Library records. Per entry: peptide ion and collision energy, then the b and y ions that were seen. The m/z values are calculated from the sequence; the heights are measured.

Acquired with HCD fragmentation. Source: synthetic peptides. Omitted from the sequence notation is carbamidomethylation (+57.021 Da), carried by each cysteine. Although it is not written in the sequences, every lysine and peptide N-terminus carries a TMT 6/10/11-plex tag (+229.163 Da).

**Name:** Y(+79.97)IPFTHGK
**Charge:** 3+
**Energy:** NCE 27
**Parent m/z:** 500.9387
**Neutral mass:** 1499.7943
M/Z,height,assignment
285.682,1000,y3++
336.206,640,y4++
376.276,90,y1
409.740,20,y5++
433.297,820,y2
458.266,50,y6++
473.200,20,b1
514.808,20,y7++
534.759,160,b6++
563.270,50,b7++
570.356,320,y3
586.284,320,b2
671.404,110,y4
683.337,30,b3
830.405,350,b4
931.453,190,b5
//

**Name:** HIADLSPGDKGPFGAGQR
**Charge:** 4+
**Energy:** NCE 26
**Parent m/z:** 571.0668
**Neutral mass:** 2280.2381
M/Z,height,assignment
240.660,30,b2++
276.179,60,b3++
333.692,330,b4++
366.693,30,y7++
367.229,90,b1
390.234,190,b5++
395.204,10,y8++
433.750,310,b6++
472.591,730,y12+++
480.313,40,b2
482.277,10,b7++
488.258,30,y5
501.602,130,y13+++
551.350,40,b3
573.833,80,y9++
631.346,30,y10++
635.326,20,y6
659.857,110,y11++
660.363,90,b16+++
666.377,180,b4
708.383,1000,y12++
732.379,20,y7
751.899,170,y13++
775.441,10,b11++
779.461,60,b5
789.400,20,y8
808.441,20,y14++
865.955,50,y15++
866.493,170,b6
//

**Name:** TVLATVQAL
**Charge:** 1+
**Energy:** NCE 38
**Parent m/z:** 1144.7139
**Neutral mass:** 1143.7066
M/Z,height,assignment
132.102,20,y1
331.218,670,b1
430.286,1000,b2
543.370,1000,b3
614.407,890,b4
715.455,650,b5
814.524,130,b6
942.582,120,b7
1013.619,30,b8
//

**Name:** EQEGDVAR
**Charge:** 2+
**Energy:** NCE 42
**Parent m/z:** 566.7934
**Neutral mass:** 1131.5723
M/Z,height,assignment
175.119,780,y1
246.156,100,y2
345.224,810,y3
359.213,240,b1
487.271,160,b2
517.273,130,y5
616.314,110,b3
646.315,50,y6
673.335,70,b4
774.374,110,y7
788.362,1000,b5
887.431,130,b6
//

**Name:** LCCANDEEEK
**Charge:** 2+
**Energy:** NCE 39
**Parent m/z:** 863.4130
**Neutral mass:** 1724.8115
M/Z,height,assignment
343.254,1000,b1
376.276,780,y1
503.285,390,b2
505.318,550,y2
634.361,400,y3
663.316,370,b3
734.353,320,b4
763.404,620,y4
848.396,270,b5
878.430,260,y5
963.423,910,b6
992.473,200,y6
1063.510,220,y7
1092.465,240,b7
1221.508,380,b8
1223.541,180,y8
1350.550,200,b9
1383.572,160,y9
//

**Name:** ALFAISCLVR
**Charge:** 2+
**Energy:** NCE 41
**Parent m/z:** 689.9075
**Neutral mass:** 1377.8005
M/Z,height,assignment
175.119,1000,y1
274.187,50,y2
301.207,740,b1
387.271,70,y3
414.291,450,b2
547.302,50,y4
561.360,520,b3
632.397,970,b4
634.334,130,y5
745.481,370,b5
747.418,110,y6
818.455,200,y7
832.513,230,b6
965.524,310,y8
992.544,150,b7
1078.608,260,y9
1105.628,30,b8
//

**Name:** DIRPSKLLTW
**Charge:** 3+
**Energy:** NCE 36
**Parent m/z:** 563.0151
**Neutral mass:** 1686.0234
M/Z,height,assignment
205.097,140,y1
306.145,190,y2
307.695,140,b3++
345.197,760,b1
458.281,80,b2
537.331,30,y7++
578.366,30,b6++
614.382,80,b3
615.382,30,y8++
634.908,40,b7++
671.924,1000,y9++
691.450,40,b8++
741.974,20,b9++
798.467,10,b5
889.571,10,y5
1073.656,80,y7
//